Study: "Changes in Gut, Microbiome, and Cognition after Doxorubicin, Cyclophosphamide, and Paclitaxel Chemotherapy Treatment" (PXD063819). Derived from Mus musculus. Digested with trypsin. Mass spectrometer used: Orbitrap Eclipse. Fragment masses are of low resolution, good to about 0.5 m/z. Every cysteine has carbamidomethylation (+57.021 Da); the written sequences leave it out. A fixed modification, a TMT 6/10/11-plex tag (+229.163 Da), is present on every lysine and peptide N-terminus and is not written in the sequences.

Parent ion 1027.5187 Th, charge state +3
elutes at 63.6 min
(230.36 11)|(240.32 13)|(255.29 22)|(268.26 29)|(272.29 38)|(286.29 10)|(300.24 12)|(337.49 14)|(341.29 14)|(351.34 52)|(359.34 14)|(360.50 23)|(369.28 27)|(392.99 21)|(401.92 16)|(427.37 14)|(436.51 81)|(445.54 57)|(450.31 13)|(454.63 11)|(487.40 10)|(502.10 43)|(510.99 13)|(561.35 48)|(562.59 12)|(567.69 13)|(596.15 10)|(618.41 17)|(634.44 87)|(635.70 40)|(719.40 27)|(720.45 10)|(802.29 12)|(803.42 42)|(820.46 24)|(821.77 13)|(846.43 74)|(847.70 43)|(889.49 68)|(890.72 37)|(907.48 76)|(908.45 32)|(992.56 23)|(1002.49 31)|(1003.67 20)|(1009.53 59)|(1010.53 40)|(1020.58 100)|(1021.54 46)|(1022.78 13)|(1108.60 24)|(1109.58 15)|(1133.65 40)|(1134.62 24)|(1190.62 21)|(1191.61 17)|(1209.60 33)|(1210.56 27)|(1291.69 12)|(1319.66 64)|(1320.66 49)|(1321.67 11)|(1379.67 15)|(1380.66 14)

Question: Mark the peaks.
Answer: y2-NH3 255.29, y2 272.29, b1 359.34, y3-NH3 369.28, y4 487.40, b8++ 510.99, b3 561.35, b4 618.41, y5 634.44, b5 719.40, b5 iso1 720.45, b6 820.46, y7 846.43, b7-H2O 889.49, b7 907.48, b7 iso1 908.45, a8 or y8-NH3 992.56, y8 1009.53, y8 iso1 1010.53, b8 1020.58, b8 iso1 1021.54, y9 1108.60, y9 iso1 1109.58, b9 1133.65, b9 iso1 1134.62, b10 1190.62, y10 1209.60, y10 iso1 1210.56, a11 1291.69, b11 1319.66, b11 iso1 1320.66, y12 1379.67, y12 iso1 1380.66

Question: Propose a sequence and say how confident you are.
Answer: ESDGTTSLIGEVWPGLTVYPDFTNPR
P(correct): 0.99

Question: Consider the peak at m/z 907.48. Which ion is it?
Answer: m/z: 907.48 | Ion: b7 | Description: the first 7 residues (ESDGTTS), charge 1+